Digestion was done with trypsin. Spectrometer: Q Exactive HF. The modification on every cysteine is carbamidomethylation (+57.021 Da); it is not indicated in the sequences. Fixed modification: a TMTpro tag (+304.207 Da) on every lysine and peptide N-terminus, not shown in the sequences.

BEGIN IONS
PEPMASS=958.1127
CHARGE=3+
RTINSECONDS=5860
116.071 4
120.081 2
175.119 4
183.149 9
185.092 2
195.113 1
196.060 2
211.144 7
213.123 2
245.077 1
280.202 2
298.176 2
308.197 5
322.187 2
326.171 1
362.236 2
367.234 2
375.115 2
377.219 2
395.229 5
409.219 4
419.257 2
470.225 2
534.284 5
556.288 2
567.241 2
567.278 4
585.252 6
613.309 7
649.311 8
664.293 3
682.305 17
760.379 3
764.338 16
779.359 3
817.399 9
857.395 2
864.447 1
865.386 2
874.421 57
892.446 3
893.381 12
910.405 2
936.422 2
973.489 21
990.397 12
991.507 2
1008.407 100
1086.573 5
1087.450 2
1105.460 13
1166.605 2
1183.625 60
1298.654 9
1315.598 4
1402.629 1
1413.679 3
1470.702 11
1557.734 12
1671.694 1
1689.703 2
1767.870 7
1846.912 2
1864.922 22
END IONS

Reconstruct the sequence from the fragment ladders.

In neutral form, the 3+ precursor at m/z 958.1127 has a mass of 2871.316 Da.

y series, C-terminal residue first, counted from water plus a proton (19.018):
y1 175.119: +156.101 = R
y2 322.187: +147.068 = F
y3 409.219: +87.032 = S
y4 556.288: +147.069 = F
y5 613.309: +57.021 = G
y6 760.379: +147.070 = F
y7 817.399: +57.020 = G
y8 874.421: +57.022 = G
y9 973.489: +99.068 = V
y10 1086.573: +113.084 = L/I
y11 1183.625: +97.052 = P
y12 1298.654: +115.029 = D
y13 1413.679: +115.025 = D
y14 1470.702: +57.023 = G
y15 1557.734: +87.032 = S
y17 1767.870: +210.136 = tentatively L/I + P, order unknown
y18 1864.922: +97.052 = P
Last y -> MH+ (whole peptide): 1007.40 = a gap (residues unknown)

Start at 1.007 (a proton) and follow the b series from the N-terminus:
b1 362.236: +361.229 = G with the terminal +304.21
b2 419.257: +57.021 = G
b3 534.284: +115.027 = D
b4 649.311: +115.027 = D
b5 764.338: +115.027 = D
b6 893.381: +129.043 = E
b7 1008.407: +115.026 = D
b8 1105.460: +97.053 = P
b10 1315.598: +210.138 = tentatively L/I + P, order unknown
b11 1402.629: +87.031 = S
b? 1689.703: +287.074 = a gap (residues unknown)

These steps get as far as GGDDDEDP{210.138}SGDDPLVGGFGFSFR, leaving the gaps open. Any L could be I.

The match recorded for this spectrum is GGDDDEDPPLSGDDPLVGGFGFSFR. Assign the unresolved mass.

210.138 Da is PL, whose residues add up to 210.137.
The peptide's calculated mass is 2871.316 Da.

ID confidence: secure, 99%
Peak identities:
- 1008.407: b7
- 1183.625: y11
- 874.421: y8
- 1864.922: y18
- 973.489: y9
- 764.338: b5
- 1105.460: b8
- 990.397: b7-H2O
- 1557.734: y15
- 893.381: b6
- 1470.702: y14
- 183.149: int(PL-CO)
- 817.399: y7
- 1298.654: y12
- 649.311: b4
- 1767.870: y17
- 613.309: y5
- 211.144: int(PL)
- 585.252: int(PLSGDD)
- 534.284: b3
- 1086.573: y10
- 395.229: int(PPLS)
- 308.197: int(PPL)
- 175.119: y1
- 567.278: int(PPLSGD)
- 409.219: y3
- 1315.598: b10
- 760.379: y6
- 1413.679: y13
- 120.081: imm. F
- 375.115: int(SGDD)
- 865.386: a6
- 1846.912: y18-H2O
- 857.395: y8-NH3
- 298.176: int(PLS)
- 470.225: int(PLSGD)
- 362.236: b1
- 1087.450: b8-H2O
- 1689.703: b14
- 1166.605: y11-NH3
- 322.187: y2
- 367.234: int(PLVG)
- 556.288: y4
- 419.257: b2
- 1671.694: b14-H2O
- 1402.629: b11
- 245.077: int(DE)
- 195.113: int(PP)
- 326.171: int(DPL)